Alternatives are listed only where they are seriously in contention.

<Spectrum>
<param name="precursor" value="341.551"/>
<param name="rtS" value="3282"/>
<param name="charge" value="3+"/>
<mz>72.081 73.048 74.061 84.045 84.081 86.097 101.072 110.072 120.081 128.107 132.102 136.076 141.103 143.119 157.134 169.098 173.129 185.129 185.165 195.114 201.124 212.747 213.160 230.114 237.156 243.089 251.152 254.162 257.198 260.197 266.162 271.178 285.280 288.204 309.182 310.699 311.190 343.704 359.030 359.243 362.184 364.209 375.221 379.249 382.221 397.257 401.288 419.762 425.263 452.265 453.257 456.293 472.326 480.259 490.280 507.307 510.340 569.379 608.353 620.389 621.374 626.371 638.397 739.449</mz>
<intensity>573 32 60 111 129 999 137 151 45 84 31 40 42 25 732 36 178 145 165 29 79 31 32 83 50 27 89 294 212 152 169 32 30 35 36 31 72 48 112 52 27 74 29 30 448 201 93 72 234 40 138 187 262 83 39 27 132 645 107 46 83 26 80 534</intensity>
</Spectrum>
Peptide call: ALVTQLHKL [99%]
Modifications: none; Intensity explained: 59%; Cleavages seen: 7 of 8; Protein match: Maestro heat-like repeat-containing protein family member 6 (MROH6, A6NGR9); Position in protein: 268-276; Organism: Homo sapiens; Observed mass: 1021.631 Da; Stretches of unproven order: A1-L2
Peaks accounted for: y1 = 132.102; y2 = 260.197; y3 = 397.257; y4 = 510.340; y5 = 638.397; y6 = 739.449; y7 2+ = 419.762; b2 = 185.129; y3-H2O = 379.249; y5-NH3 = 621.374; y5-NH3 2+ = 311.190; a2 = 157.134; internal-VT-CO = 173.129; internal-LV-CO = 185.165; internal-VT = 201.124; internal-LV = 213.160; internal-TQ = 230.114; internal-LH = 251.152; internal-HK = 266.162; internal-TQLH = 480.259; internal-QLHK = 507.307; imm V = 72.081; imm T = 74.061; imm Q-NH3 = 84.045; imm K-NH3 = 84.081; imm L/I = 86.097; imm Q = 101.072; imm H = 110.072

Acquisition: Sample origin: Homo sapiens. Recorded for this sample: extract: MHC class I immunoprecipitated peptides. The peptides were analyzed without enzymatic digestion. The data come from orbitrap.